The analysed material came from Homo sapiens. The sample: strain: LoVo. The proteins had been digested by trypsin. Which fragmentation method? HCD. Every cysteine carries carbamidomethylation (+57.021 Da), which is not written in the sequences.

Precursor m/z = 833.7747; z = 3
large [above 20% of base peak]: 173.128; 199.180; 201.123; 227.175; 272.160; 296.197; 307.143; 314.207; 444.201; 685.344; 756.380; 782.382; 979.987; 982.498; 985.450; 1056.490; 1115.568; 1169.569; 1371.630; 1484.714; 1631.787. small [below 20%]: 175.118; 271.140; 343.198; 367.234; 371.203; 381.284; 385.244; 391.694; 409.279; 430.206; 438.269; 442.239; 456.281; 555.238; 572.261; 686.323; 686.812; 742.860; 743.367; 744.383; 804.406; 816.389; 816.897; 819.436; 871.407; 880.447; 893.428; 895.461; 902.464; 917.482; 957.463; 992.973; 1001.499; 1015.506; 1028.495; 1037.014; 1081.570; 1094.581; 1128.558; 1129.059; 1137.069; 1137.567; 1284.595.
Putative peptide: LISLAAQK[Carbamyl]FISDIANDALQHCK
ID confidence: 0.98
Modifications: carbamylation on K8 | Error: +2.8 ppm | Bond coverage: 17 of 21 | Protein match: Transcription initiation factor TFIID subunit 10 (TAF10, Q12962) | Protein positions: 154-175 | Taxon: Homo sapiens | Neutral mass: 2498.302 Da
Matched peaks: {"173.128": "internal IS-CO", "199.180": "a2", "201.123": "internal IS", "227.175": "b2", "271.140": "internal AAQ", "272.160": "internal SLA", "296.197": "b3-H2O", "307.143": "y2", "314.207": "b3", "343.198": "internal SLAA", "371.203": "internal AQK[Carbamyl]", "385.244": "internal ISLA", "409.279": "b4-H2O", "442.239": "internal AAQK[Carbamyl]", "444.201": "y3", "555.238": "y4-NH3", "572.261": "y4", "685.344": "y5", "686.323": "y12²⁺", "742.860": "y13²⁺", "743.367": "y13²⁺ isotope", "756.380": "y6", "816.389": "y14²⁺", "816.897": "y14²⁺ isotope", "871.407": "y7", "893.428": "y15-NH3²⁺", "957.463": "y16-NH3²⁺", "985.450": "y8", "992.973": "y17-NH3²⁺", "1001.499": "y17²⁺", "1028.495": "y18-NH3²⁺", "1037.014": "y18²⁺", "1056.490": "y9", "1128.558": "y20-NH3²⁺", "1129.059": "y20-NH3²⁺ isotope", "1137.069": "y20²⁺", "1137.567": "y20²⁺ isotope", "1169.569": "y10", "1284.595": "y11", "1371.630": "y12", "1484.714": "y13", "1631.787": "y14"}